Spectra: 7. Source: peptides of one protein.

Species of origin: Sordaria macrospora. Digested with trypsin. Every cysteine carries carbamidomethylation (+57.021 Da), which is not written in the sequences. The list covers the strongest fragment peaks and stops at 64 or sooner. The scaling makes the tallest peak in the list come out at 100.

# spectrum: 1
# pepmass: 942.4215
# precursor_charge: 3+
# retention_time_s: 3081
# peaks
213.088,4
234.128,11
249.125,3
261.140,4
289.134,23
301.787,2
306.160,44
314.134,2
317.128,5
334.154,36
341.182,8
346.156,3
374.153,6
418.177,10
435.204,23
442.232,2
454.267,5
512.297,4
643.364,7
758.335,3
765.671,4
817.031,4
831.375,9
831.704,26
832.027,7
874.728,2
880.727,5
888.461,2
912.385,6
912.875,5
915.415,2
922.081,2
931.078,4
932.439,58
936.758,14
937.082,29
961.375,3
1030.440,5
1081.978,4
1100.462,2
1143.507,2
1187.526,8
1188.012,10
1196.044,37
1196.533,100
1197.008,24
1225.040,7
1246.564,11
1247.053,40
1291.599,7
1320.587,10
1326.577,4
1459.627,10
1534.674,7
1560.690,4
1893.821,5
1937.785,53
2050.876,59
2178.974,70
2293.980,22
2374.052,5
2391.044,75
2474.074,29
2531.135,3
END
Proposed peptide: WFTPDKLNCENEMLDCENPTRR
Posterior probability: 0.99
Assignments: int. PD (213.088), int. FT (249.125), a2+ (306.160), int. TPD (314.134), b2+ (334.154), int. PDK (341.182), b3+ (435.204), int. TPDK (442.232), int. PDKL (454.267), y4-NH3+ (512.297), y5+ (643.364), y20+++ (831.375), y20+++ iso1 (831.704), b7+ (888.461), y14++ (912.385), y7-NH3+ (915.415), y7+ (932.439), p-NH3+++ (936.758), y8-NH3+ (1030.440), y9-NH3+ (1143.507), y19-NH3++ (1187.526), y19++ (1196.044), y20++ (1246.564), b10+ (1291.599), b12+ (1534.674), b15+ (1893.821), y15+ (1937.785), y16+ (2050.876), y17+ (2178.974), y18+ (2293.980), y19-NH3+ (2374.052), y19+ (2391.044), y20-H2O+ (2474.074)

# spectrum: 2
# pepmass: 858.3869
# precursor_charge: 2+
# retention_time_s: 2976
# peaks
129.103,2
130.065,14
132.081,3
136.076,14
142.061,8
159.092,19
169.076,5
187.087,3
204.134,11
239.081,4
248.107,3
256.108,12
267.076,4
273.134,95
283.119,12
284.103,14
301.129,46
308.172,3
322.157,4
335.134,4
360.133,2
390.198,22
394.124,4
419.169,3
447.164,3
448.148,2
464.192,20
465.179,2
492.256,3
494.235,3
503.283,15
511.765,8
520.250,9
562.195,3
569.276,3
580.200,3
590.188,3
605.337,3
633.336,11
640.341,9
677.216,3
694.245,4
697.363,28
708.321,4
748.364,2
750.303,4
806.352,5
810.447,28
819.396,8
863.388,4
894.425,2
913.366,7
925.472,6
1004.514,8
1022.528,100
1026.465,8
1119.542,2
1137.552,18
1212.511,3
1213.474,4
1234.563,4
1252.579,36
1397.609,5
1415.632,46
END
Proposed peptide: NWYDDPDIGHIGEGK
Posterior probability: 0.99
Assignments: y1-H2O+ (129.103), imm. Y (136.076), imm. W (159.092), y2+ (204.134), a2+ (273.134), b2-H2O+ (283.119), b2-NH3+ (284.103), b2+ (301.129), int. IGH (308.172), y4+ (390.198), int. YDD (394.124), b3-NH3+ (447.164), b3+ (464.192), int. WYD (465.179), y5+ (503.283), y10++ (511.765), int. PDIGH (520.250), b4-NH3+ (562.195), y11++ (569.276), int. WYDD (580.200), int. PDIGHI (633.336), y6+ (640.341), b5-NH3+ (677.216), b5+ (694.245), y7+ (697.363), y13++ (708.321), y8+ (810.447), y9+ (925.472), y10-H2O+ (1004.514), y10+ (1022.528), y11-H2O+ (1119.542), y11+ (1137.552), y12-H2O+ (1234.563), y12+ (1252.579), y13+ (1415.632)

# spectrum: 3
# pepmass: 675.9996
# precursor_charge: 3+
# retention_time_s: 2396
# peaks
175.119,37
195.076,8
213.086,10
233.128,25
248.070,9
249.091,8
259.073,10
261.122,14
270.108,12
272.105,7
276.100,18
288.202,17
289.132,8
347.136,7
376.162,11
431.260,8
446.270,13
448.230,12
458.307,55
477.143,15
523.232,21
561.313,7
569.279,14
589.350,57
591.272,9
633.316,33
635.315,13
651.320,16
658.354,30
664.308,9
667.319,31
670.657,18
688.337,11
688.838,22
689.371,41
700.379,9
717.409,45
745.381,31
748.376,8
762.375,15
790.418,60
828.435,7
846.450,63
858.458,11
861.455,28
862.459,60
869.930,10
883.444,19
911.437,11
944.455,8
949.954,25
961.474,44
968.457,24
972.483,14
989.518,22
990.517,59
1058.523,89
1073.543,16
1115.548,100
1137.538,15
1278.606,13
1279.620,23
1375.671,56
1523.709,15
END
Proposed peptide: KCSKFPYGPDEQMGIIR
Posterior probability: 0.99
Assignments: y1+ (175.119), int. PD (213.086), int. PY-CO (233.128), int. CS (248.070), int. PY (261.122), int. GPD (270.108), b2-NH3+ (272.105), y2+ (288.202), b2+ (289.132), b3+ (376.162), y4+ (458.307), int. CSKF (523.232), y5+ (589.350), b5-H2O+ (633.316), b5+ (651.320), y12++ (688.337), y6-NH3+ (700.379), y6+ (717.409), b6+ (748.376), y7-H2O+ (828.435), y7+ (846.450), a7+ (883.444), b7+ (911.437), y8-NH3+ (944.455), y8+ (961.474), b8+ (968.457), y9+ (1058.523), y10+ (1115.548), y11+ (1278.606), y12+ (1375.671)

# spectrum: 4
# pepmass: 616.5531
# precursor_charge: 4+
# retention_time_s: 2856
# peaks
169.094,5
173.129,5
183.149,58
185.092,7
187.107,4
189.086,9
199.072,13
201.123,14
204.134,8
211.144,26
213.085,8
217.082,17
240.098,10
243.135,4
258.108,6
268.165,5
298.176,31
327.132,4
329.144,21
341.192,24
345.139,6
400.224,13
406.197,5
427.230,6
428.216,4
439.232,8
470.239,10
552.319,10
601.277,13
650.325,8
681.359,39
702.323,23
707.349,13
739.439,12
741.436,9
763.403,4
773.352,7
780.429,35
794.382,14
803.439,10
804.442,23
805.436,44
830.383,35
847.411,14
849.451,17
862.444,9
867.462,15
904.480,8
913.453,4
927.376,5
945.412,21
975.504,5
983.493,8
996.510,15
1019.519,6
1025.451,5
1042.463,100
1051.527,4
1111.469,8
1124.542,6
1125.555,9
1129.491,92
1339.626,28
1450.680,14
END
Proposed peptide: KFYLEVSEQPISPDGATMEHGK
Posterior probability: 0.99
Assignments: int. IS-CO (173.129), int. PI-CO (183.149), int. SP (185.092), y2-NH3+ (187.107), int. SE-H2O (199.072), int. IS (201.123), y2+ (204.134), int. PI (211.144), int. PD (213.085), int. SE (217.082), int. EQ-H2O (240.098), int. LE (243.135), int. EQ (258.108), int. PIS (298.176), int. SEQ-H2O (327.132), y3+ (341.192), int. SEQ (345.139), int. YLE (406.197), b3+ (439.232), y4+ (470.239), b4+ (552.319), y5+ (601.277), b5+ (681.359), y6+ (702.323), b6-NH3+ (763.403), y7+ (773.352), b6+ (780.429), y8+ (830.383), b7-H2O+ (849.451), b7+ (867.462), y9+ (945.412), b8+ (996.510), y10-NH3+ (1025.451), y10+ (1042.463), y11-H2O+ (1111.469), b9+ (1124.542), y11+ (1129.491), y13+ (1339.626), y14-NH3+ (1450.680)
Likely interfering peptide: STGVHVLSMAASGSSGMLR (3+, m/z 616.64): b2+ (189.086), y6+ (650.325), y7+ (707.349), y8+ (794.382), b10+ (983.493)

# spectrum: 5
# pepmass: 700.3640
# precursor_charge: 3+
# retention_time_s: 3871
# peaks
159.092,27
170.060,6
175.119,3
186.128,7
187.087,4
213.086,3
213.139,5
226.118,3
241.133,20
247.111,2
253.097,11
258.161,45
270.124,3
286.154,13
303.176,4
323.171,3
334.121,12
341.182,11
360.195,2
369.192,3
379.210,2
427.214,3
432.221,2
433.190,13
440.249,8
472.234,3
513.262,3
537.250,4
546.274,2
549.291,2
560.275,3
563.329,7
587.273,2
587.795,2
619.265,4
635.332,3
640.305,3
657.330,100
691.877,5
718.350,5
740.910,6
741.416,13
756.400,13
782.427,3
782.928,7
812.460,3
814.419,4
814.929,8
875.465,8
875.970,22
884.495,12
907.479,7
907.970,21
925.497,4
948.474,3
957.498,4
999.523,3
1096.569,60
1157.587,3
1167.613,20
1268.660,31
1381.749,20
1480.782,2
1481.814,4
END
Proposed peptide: WVWM(ox)VITAPDKVPQEGAR
Posterior probability: 0.99
Assignments: imm. W (159.092), y1+ (175.119), int. PD (213.086), int. PQ (226.118), int. M(ox)V (247.111), a2+ (258.161), b2+ (286.154), y3+ (303.176), int. WM(ox) (334.121), int. PDK (341.182), int. M(ox)VI (360.195), y4+ (432.221), int. VWM(ox) (433.190), int. PDKV (440.249), b3+ (472.234), int. WM(ox)VI (546.274), y5+ (560.275), b4+ (619.265), y6-NH3+ (640.305), y6+ (657.330), b5+ (718.350), y14++ (740.910), y7+ (756.400), y15-CH4SO++ (782.427), y15++ (814.419), y16-CH4SO++ (875.465), y8+ (884.495), y16++ (907.479), y17-NH3++ (948.474), y9+ (999.523), y10+ (1096.569), y11+ (1167.613), y12+ (1268.660), y13+ (1381.749), y14+ (1480.782)

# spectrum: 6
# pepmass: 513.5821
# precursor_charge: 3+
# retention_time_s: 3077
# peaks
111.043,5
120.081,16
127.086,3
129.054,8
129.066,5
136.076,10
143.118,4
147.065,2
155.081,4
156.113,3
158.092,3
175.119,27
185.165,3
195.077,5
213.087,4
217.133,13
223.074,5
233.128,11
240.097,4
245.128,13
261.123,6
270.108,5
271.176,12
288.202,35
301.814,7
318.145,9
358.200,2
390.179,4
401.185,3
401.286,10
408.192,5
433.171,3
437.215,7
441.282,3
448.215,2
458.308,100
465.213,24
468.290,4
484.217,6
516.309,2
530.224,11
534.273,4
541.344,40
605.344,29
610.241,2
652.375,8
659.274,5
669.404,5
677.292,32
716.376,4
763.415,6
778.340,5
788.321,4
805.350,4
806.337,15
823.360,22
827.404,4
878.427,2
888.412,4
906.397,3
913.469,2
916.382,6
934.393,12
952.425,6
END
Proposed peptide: FPYGPDEQM(ox)GIIR
Posterior probability: 0.98
Assignments: imm. F (120.081), int. GP-CO (127.086), imm. Y (136.076), int. GP (155.081), y1-NH3+ (158.092), y1+ (175.119), int. PD (213.087), a2+ (217.133), int. PY-CO (233.128), b2+ (245.128), int. PY (261.123), int. GPD (270.108), y2-NH3+ (271.176), y2+ (288.202), int. PYG (318.145), b3-H2O+ (390.179), y3+ (401.286), b3+ (408.192), int. YGPD (433.171), a4+ (437.215), y4-NH3+ (441.282), y4+ (458.308), b4+ (465.213), int. PYGPD (530.224), y5-CH4SO+ (541.344), y5+ (605.344), y6-CH4SO+ (669.404), b6+ (677.292), y6-NH3+ (716.376), a7+ (778.340), b7-H2O+ (788.321), b7+ (806.337), a8+ (906.397), y8-CH4SO+ (913.469), b8-H2O+ (916.382), b8+ (934.393)

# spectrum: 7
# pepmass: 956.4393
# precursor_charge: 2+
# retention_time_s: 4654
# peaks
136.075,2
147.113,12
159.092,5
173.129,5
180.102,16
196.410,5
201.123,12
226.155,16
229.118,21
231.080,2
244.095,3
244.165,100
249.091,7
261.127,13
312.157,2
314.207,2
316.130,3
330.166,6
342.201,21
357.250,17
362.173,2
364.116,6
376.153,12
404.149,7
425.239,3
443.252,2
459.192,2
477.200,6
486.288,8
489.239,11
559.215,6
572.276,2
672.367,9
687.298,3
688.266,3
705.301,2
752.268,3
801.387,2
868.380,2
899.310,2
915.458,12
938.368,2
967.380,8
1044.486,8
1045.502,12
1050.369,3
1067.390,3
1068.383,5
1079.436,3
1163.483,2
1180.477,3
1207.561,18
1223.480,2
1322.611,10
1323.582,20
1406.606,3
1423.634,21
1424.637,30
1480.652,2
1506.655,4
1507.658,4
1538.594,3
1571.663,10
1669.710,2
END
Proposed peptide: IDIM(ox)TDYENEWEIPK
Posterior probability: 0.99
Assignments: imm. Y (136.075), y1+ (147.113), imm. W (159.092), a2+ (201.123), y2-H2O+ (226.155), b2+ (229.118), int. M(ox)T-H2O (231.080), int. EN (244.095), y2+ (244.165), int. M(ox)T (249.091), int. IM(ox) (261.127), a3+ (314.207), int. EW (316.130), b3+ (342.201), y3+ (357.250), int. IM(ox)T (362.173), int. M(ox)TD (364.116), int. DIM(ox) (376.153), b4-CH4SO+ (425.239), int. DIM(ox)T (477.200), y4+ (486.288), b4+ (489.239), int. ENEW (559.215), b5-H2O+ (572.276), y5+ (672.367), b6-H2O+ (687.298), b7+ (868.380), y7+ (915.458), y8+ (1044.486), y9+ (1207.561), b10-NH3+ (1223.480), y11-NH3+ (1406.606), y11+ (1423.634), y11+ iso1 (1424.637), b12-NH3+ (1538.594)

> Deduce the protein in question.
Multicopper oxidase (SMACR_03042, A0A8S8ZTW7).

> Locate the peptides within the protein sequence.
IDIMTDYENEWEIPK (142-156), KFYLEVSEQPISPDGATMEHGK (161-182), KCSKFPYGPDEQMGIIR (426-442), FPYGPDEQMGIIR (430-442), WVWMVITAPDKVPQEGAR (579-596), NWYDDPDIGHIGEGK (621-635), WFTPDKLNCENEMLDCENPTRR (637-658).

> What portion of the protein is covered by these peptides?
The covered part amounts to 109 of 749 residues (15%).